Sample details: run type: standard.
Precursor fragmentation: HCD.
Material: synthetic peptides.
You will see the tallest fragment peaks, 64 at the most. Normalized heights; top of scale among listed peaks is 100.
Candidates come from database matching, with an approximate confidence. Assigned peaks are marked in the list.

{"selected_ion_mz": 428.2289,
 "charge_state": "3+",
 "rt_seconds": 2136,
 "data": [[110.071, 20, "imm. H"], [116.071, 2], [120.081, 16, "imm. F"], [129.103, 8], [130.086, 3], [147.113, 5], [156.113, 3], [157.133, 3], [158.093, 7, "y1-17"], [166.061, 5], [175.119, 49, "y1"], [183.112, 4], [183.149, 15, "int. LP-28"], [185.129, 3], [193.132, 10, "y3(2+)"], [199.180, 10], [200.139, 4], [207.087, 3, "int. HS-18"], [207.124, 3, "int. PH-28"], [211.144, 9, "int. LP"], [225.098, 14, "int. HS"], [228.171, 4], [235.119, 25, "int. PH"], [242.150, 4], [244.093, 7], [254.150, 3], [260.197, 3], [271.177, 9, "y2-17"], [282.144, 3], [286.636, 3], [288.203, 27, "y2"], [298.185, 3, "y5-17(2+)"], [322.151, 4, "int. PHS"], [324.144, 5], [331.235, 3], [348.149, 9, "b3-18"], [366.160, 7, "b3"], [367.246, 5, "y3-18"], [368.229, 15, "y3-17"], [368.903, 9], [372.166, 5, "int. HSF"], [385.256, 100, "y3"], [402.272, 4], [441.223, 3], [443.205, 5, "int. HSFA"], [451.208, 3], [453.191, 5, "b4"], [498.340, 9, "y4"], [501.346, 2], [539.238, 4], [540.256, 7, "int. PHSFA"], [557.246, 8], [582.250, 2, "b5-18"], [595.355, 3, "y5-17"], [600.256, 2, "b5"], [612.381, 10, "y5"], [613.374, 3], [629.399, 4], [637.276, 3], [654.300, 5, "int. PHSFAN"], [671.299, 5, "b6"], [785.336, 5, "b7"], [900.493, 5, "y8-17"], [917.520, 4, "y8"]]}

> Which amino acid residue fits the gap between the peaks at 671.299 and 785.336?
The match is asparagine (N): gap 114.037, residue mass 114.043.

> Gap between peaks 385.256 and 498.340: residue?
Delta = 113.084; match: leucine or isoleucine (L/I) (residue mass 113.084).

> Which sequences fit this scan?
MPHSFANLPLR 99%

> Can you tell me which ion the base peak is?
m/z 385.256: y3, the last 3 residues (PLR), charge 1+.